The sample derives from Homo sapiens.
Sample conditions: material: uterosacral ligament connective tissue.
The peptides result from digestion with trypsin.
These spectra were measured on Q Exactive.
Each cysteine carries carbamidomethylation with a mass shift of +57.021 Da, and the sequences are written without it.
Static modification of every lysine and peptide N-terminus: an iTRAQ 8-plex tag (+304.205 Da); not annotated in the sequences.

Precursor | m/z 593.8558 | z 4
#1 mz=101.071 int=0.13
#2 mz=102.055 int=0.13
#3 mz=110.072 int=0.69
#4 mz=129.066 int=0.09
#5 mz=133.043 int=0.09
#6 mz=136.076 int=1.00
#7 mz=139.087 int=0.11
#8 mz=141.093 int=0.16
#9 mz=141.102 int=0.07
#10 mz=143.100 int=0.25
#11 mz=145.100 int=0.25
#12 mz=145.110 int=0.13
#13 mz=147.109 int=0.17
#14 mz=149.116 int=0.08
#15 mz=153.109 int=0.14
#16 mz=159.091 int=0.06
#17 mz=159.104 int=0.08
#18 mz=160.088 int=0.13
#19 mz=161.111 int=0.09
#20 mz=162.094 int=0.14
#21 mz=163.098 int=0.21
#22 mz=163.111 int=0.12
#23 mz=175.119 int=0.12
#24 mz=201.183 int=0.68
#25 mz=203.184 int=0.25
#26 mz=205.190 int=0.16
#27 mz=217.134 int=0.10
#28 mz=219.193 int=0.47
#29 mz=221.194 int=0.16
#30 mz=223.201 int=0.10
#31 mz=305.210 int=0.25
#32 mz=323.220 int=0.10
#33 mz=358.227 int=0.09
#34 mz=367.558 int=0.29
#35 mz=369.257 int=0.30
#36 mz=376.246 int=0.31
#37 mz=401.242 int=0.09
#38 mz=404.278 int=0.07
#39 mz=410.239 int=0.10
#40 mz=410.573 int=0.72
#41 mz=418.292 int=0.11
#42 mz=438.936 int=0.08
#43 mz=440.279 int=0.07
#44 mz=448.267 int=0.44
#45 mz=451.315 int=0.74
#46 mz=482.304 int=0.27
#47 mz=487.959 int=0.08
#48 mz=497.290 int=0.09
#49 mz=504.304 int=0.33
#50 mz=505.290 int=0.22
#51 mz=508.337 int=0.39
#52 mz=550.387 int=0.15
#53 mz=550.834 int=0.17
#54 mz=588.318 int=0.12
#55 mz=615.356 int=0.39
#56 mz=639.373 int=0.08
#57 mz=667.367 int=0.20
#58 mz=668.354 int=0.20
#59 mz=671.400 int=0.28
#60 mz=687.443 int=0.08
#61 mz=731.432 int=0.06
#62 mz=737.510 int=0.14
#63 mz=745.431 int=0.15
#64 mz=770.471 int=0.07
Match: KPEHELFLVYGK
Chance of being right: 99%
Other possibilities: none found
Theoretical neutral mass: 2371.4032 Da
From protein: Prolow-density lipoprotein receptor-related protein 1 (LRP1, Q07954)
Peak annotations:
#1 mz=101.071 int=0.13 ?
#2 mz=102.055 int=0.13 E immonium
#3 mz=110.072 int=0.69 H immonium
#4 mz=129.066 int=0.09 ?
#5 mz=133.043 int=0.09 ?
#6 mz=136.076 int=1.00 Y immonium
#7 mz=139.087 int=0.11 ?
#8 mz=141.093 int=0.16 ?
#9 mz=141.102 int=0.07 ?
#10 mz=143.100 int=0.25 ?
#11 mz=145.100 int=0.25 ?
#12 mz=145.110 int=0.13 ?
#13 mz=147.109 int=0.17 ?
#14 mz=149.116 int=0.08 ?
#15 mz=153.109 int=0.14 ?
#16 mz=159.091 int=0.06 ?
#17 mz=159.104 int=0.08 ?
#18 mz=160.088 int=0.13 ?
#19 mz=161.111 int=0.09 ?
#20 mz=162.094 int=0.14 ?
#21 mz=163.098 int=0.21 ?
#22 mz=163.111 int=0.12 ?
#23 mz=175.119 int=0.12 ?
#24 mz=201.183 int=0.68 ?
#25 mz=203.184 int=0.25 ?
#26 mz=205.190 int=0.16 ?
#27 mz=217.134 int=0.10 ?
#28 mz=219.193 int=0.47 ?
#29 mz=221.194 int=0.16 ?
#30 mz=223.201 int=0.10 ?
#31 mz=305.210 int=0.25 tag ion
#32 mz=323.220 int=0.10 ?
#33 mz=358.227 int=0.09 ?
#34 mz=367.558 int=0.29 b(4)(3+)
#35 mz=369.257 int=0.30 b(1)(2+)
#36 mz=376.246 int=0.31 ?
#37 mz=401.242 int=0.09 ?
#38 mz=404.278 int=0.07 ?
#39 mz=410.239 int=0.10 ?
#40 mz=410.573 int=0.72 b(5)(3+)
#41 mz=418.292 int=0.11 ?
#42 mz=438.936 int=0.08 ?
#43 mz=440.279 int=0.07 ?
#44 mz=448.267 int=0.44 b(6)(3+)
#45 mz=451.315 int=0.74 y(1)
#46 mz=482.304 int=0.27 b(3)(2+)
#47 mz=487.959 int=0.08 ?
#48 mz=497.290 int=0.09 b(7)(3+)
#49 mz=504.304 int=0.33 ?
#50 mz=505.290 int=0.22 ?
#51 mz=508.337 int=0.39 y(2)
#52 mz=550.387 int=0.15 ?
#53 mz=550.834 int=0.17 b(4)(2+)
#54 mz=588.318 int=0.12 ?
#55 mz=615.356 int=0.39 b(5)(2+)
#56 mz=639.373 int=0.08 ?
#57 mz=667.367 int=0.20 ?
#58 mz=668.354 int=0.20 ?
#59 mz=671.400 int=0.28 y(3)
#60 mz=687.443 int=0.08 ?
#61 mz=731.432 int=0.06 ?
#62 mz=737.510 int=0.14 b(1)
#63 mz=745.431 int=0.15 b(7)(2+)
#64 mz=770.471 int=0.07 y(4)